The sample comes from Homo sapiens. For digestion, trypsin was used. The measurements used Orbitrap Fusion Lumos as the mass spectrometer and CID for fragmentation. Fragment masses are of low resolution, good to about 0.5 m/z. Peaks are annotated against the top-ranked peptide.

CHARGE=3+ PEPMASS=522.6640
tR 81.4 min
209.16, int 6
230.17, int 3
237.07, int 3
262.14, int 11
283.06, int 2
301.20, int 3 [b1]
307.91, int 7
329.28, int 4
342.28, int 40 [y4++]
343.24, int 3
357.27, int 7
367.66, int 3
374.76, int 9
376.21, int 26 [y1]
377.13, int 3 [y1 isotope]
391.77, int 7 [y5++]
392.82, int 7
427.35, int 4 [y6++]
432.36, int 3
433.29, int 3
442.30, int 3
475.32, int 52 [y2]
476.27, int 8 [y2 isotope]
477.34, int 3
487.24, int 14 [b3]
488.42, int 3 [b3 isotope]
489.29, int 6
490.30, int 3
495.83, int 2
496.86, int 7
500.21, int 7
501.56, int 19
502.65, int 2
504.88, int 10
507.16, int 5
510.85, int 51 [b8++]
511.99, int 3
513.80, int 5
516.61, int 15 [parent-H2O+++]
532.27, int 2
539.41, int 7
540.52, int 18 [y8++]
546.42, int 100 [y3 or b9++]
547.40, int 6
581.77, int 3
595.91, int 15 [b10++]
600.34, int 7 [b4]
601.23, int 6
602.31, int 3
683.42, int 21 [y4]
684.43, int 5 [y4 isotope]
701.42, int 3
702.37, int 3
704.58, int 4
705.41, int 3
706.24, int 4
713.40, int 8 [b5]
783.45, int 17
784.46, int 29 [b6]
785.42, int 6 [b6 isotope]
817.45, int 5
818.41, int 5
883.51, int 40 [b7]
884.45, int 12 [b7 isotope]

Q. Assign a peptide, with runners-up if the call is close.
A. (tmt)-AADLLAVHAVK(tmt)
Est. probability: 99%
Other contenders: none close

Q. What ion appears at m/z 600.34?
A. Identity of m/z 600.34: b4 - the first 4 residues (AADL), charge 1+.

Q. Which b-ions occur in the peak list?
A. b1, b3, b4, b5, b6, b7, b8 and b10.

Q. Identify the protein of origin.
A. Biorientation of chromosomes in cell division protein 1-like 1 (BOD1L1, Q8NFC6), residues 1627 to 1637.

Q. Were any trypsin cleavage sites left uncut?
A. The peptide contains none.